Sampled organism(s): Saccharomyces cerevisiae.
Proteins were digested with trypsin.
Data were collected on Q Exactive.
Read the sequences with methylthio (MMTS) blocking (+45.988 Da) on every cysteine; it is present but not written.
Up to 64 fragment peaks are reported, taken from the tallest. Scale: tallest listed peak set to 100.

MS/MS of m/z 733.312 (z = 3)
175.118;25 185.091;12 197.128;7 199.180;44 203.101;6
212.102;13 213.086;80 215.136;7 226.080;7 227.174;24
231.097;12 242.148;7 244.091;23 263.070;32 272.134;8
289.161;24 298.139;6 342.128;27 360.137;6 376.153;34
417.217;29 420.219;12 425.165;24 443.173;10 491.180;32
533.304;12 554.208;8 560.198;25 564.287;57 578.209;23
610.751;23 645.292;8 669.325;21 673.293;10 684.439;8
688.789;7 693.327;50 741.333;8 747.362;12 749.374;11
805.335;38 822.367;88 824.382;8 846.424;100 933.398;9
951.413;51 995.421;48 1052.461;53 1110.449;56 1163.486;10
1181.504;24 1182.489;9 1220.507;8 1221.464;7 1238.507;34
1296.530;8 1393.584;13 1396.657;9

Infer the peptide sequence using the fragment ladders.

The precursor ion (m/z 733.312, charge 3+) has a neutral mass of 2196.914 Da.

The y ladder begins at 19.018 (water plus a proton) and is read from the C-terminus:
y1 175.118: +156.100 = R
y2 289.161: +114.043 = N
y3 417.217: +128.056 = Q
y4 564.287: +147.070 = F
y5 693.327: +129.040 = E
y6 822.367: +129.040 = E
y7 951.413: +129.046 = E
y8 1052.461: +101.048 = T
y9 1181.504: +129.043 = E
y10 1296.530: +115.026 = D
y11 1393.584: +97.054 = P
Remainder from the last y ion to MH+: 804.34 = an unassigned stretch

We read the b series from the N-terminus, starting from a proton (1.007):
b2 263.070: +262.063 = tentatively C(+45.99) + L/I, or D + M(+15.99), or M + M, order unknown
b3 376.153: +113.083 = L/I
b4 491.180: +115.027 = D
b5 578.209: +87.029 = S
b7 805.335: +227.126 = tentatively A + R, or L/I + N, or Q + V, order unknown

The steps fix (262.063 Da)LDS(227.126 Da)PDETEEEFQNR, where a mass stands for residues that they leave open. Read L as L or I.

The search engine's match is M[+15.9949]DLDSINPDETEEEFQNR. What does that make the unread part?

M[+15.9949]D accounts for the 262.063 gap (calc. 262.062).
IN accounts for the 227.126 gap (calc. 227.127).
Peptide mass: 2196.912 Da (calculated).

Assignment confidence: 0.99
Labelled peaks:
mz,ion
175.118,y1
289.161,y2
417.217,y3
564.287,y4
693.327,y5
822.367,y6
951.413,y7
1052.461,y8
1181.504,y9
1296.530,y10
1393.584,y11
263.070,b2
376.153,b3
491.180,b4
578.209,b5
805.335,b7
272.134,y2-17
933.398,y7-18
1163.486,y9-18
560.198,b5-18
185.091,PD-28 internal
203.101,ET-28 internal
212.102,NP internal
213.086,PD internal
231.097,ET internal
342.128,PDE internal
360.137,ETE internal
443.173,PDET internal